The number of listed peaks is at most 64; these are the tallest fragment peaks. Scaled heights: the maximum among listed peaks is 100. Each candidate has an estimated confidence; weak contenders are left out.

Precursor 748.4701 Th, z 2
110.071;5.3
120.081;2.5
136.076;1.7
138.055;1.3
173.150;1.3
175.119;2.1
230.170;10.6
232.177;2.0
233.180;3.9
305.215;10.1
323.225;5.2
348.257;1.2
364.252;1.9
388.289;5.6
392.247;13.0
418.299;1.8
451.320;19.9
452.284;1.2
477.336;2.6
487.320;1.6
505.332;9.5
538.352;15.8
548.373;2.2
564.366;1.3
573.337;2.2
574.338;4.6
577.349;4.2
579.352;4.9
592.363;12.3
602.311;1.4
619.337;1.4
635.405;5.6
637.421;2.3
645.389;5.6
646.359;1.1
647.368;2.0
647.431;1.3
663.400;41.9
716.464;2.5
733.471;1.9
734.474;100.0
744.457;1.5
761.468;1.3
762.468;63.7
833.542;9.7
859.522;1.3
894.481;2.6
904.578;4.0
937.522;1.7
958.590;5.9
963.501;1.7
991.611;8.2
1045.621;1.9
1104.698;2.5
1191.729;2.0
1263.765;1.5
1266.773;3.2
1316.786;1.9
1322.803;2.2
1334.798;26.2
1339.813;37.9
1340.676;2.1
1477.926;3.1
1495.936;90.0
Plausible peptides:
1) (tmtpro)-SISAVPVSK(tmtpro), 99%
Formula: C55[13C]14H120N12[15N]4O19
Matched intensity: 73%
Bond coverage: 8 of 8
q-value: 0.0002
From protein: Probable arginine--tRNA ligase, mitochondrial (Rars2, B0BNA3)
Species: Rattus norvegicus
Neutral mass: 1494.926 Da
Order taken from the database: none
Marked peaks:
305.22 → intact tag
364.25 → a1
392.25 → b1
451.32 → y1
477.34 → a2
487.32 → b2-H2O
505.33 → b2
538.35 → y2
564.37 → a3
592.36 → b3
635.41 → a4
637.42 → y3
645.39 → b4-H2O
663.40 → b4
716.46 → y4-H2O
734.47 → y4
744.46 → b5-H2O
762.47 → b5
833.54 → y5
859.52 → b6
904.58 → y6
958.59 → b7
991.61 → y7
1045.62 → b8
1104.70 → y8
1495.94 → precursor

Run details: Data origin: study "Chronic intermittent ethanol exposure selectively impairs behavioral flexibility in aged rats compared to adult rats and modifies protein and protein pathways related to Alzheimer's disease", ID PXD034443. The specimen is from Rattus norvegicus. The enzyme used for digestion was trypsin. The measurements were made on Q Exactive HF.